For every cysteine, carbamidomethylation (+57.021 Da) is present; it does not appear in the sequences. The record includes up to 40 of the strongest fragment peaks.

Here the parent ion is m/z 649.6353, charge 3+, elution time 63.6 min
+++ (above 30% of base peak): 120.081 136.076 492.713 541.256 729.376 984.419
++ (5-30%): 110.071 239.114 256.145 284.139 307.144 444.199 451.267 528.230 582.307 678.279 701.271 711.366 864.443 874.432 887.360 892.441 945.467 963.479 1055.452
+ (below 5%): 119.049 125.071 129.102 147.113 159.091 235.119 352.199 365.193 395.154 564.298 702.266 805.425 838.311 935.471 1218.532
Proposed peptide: HTLVMFYAPWCPHCK - near certain
Mods: only the fixed ones
Elemental formula: C90H127N23O20S3
Share of listed intensity explained: 94%
Bond coverage: 12 of 14
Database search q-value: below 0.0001
Protein match: Protein disulfide-isomerase A5 (Pdia5, Q921X9)
Neutral mass: 1945.884 Da
Order taken from the database: H1-T2, W10-C11
Labelled peaks:
- 110.071: imm H
- 120.081: imm F
- 129.102: y1-H2O
- 136.076: imm Y
- 147.113: y1
- 159.091: imm W
- 235.119: internal-PH
- 239.114: b2
- 256.145: internal-PW-CO
- 284.139: internal-PW
- 307.144: y2
- 352.199: b3
- 365.193: b6++
- 444.199: y3
- 451.267: b4
- 492.713: y7++
- 528.230: y8++
- 541.256: y4
- 564.298: b5-H2O
- 582.307: b5
- 678.279: internal-PWCPH
- 711.366: b6-H2O
- 729.376: b6
- 838.311: internal-PWCPHC
- 864.443: a7
- 874.432: b7-H2O
- 887.360: y6
- 892.441: b7
- 945.467: b8-H2O
- 963.479: b8
- 984.419: y7
- 1055.452: y8
- 1218.532: y9

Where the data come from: The sample material stems from Mus musculus. The sample: material: primary myoblasts; genotype: floxed control (Tnf flox); time: 2 days differentiation; extract: nuclear protein fraction. Digested with trypsin. The instrument was Orbitrap Exploris 480, and the fragmentation method was HCD.